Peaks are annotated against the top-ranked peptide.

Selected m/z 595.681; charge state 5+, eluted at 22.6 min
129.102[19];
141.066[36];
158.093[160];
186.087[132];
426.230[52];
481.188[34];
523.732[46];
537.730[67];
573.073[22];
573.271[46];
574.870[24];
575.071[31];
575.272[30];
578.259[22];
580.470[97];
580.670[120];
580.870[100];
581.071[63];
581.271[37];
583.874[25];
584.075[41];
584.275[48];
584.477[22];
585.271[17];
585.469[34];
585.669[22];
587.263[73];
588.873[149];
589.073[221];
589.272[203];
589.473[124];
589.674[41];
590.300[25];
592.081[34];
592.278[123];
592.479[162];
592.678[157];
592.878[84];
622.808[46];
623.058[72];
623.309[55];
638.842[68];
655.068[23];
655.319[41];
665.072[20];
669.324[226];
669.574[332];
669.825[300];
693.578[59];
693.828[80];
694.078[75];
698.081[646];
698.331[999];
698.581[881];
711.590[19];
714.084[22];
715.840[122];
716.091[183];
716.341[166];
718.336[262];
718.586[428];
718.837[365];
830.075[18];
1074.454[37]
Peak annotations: y1-H2O at 129.102, a2 at 158.093, b2 at 186.087, y11 3+ at 426.230, prec-H2O 5+ at 592.081, prec-NH3 5+ at 592.278, prec-NH3 5+ M+1 at 592.479, prec-NH3 5+ M+2 at 592.678, prec-NH3 5+ M+3 at 592.878, y11 2+ at 638.842, y6-NH3 at 669.324, y20 3+ at 830.075
Sequences that fit:
1. NADGEMC[+57.0215]FRHELTHPSHRLPQQGEK - 60%
Precursor neutral mass: 2973.369 Da

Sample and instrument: Conditions of this sample: run type: standard. The method of fragmentation was HCD. The peptides are synthetic standards.